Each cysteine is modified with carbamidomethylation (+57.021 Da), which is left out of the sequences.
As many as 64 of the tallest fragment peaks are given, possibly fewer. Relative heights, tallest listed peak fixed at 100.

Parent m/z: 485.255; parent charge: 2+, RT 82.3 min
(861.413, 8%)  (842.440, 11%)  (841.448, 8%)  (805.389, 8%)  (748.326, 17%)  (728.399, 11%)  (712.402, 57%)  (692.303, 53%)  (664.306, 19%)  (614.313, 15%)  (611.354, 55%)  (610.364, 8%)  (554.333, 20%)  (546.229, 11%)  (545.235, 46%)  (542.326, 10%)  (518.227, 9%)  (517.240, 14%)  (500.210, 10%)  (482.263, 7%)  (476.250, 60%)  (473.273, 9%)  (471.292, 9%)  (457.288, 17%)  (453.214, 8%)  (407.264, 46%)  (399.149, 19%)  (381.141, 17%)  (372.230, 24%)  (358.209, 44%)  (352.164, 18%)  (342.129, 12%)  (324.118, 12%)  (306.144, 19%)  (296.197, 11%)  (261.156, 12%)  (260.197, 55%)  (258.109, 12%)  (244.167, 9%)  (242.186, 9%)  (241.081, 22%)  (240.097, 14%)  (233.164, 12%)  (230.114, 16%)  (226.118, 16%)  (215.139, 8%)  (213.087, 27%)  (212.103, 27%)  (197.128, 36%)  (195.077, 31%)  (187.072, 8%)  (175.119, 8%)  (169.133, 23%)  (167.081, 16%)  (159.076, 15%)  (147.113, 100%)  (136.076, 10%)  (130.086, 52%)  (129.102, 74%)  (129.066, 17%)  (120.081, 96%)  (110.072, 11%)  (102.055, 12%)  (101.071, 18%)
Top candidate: QETGFFLK
Conf.: 99%
Modifications: none | Theoretical neutral mass: 968.4967 Da | Explained intensity: 61% | Stretches of unproven order: none
Explained peaks: 147.113 -> y1, 260.197 -> y2, 407.264 -> y3, 554.333 -> y4, 611.354 -> y5, 712.402 -> y6, 841.448 -> y7, 258.109 -> b2, 129.102 -> y1-H2O, 130.086 -> y1-NH3, 240.097 -> b2-H2O, 241.081 -> b2-NH3, 342.129 -> b3-NH3, 399.149 -> b4-NH3, 545.235 -> b5-H2O, 692.303 -> b6-H2O, 805.389 -> b7-H2O, 101.071 -> a1, 230.114 -> a2, 476.250 -> precursor-H2O++, 159.076 -> int(TG), 306.144 -> int(TGF), 352.164 -> int(GFF), 453.214 -> int(TGFF), 102.055 -> imm(E), 120.081 -> imm(F)
Further peaks fit a co-eluting peptide: KLQDEIDAALPNK [z=3] - 242.186 -> b2, 261.156 -> y2, 358.209 -> y3, 471.292 -> y4, 542.326 -> y5, 614.313 -> b5

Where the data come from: Sample source (organism): Mus musculus. The peptides come from proteins digested with trypsin.